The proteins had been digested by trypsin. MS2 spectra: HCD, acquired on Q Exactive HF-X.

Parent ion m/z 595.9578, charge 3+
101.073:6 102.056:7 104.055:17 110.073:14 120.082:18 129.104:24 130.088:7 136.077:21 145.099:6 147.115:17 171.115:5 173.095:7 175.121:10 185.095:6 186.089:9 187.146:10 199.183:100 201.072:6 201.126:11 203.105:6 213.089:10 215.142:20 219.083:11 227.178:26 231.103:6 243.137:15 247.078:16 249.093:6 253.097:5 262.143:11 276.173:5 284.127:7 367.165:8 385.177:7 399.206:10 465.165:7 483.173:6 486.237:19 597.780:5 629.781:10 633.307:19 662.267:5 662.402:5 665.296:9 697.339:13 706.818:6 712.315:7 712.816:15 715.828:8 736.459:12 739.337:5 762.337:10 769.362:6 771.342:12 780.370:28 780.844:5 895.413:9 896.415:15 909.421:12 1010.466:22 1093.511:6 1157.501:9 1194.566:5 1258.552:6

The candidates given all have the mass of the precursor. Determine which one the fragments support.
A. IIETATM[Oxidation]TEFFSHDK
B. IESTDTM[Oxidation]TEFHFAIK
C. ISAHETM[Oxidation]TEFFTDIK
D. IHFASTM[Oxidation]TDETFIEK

A, IIETATM[Oxidation]TEFFSHDK.

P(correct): 99%
Annotation:
  147.115 y1 +K
  262.143 y2 +D
  399.206 y3 +H
  486.237 y4 +S
  633.307 y5 +F
  780.370 y6 +F
  909.421 y7 +E
  1010.466 y8 +T
  1157.501 y9 +M[Oxidation]
  1258.552 y10 +T
  629.781 y10++
  665.296 y11++ +A
  715.828 y12++ +T
  227.178 b2 +II
  129.104 y1-H2O
  130.088 y1-NH3
  1093.511 y9-CH4SO
  597.780 y10-CH4SO++
  706.818 y12-H2O++
  771.342 y13-H2O++
  199.183 a2
  145.099 int(TA-CO)
  173.095 int(TA)
  215.142 int(IE-CO)
  243.137 int(IE)
  249.093 int(TM[Oxidation])
  253.097 int(HD)
  102.056 imm E
  104.055 imm M
  110.073 imm H
  120.082 imm F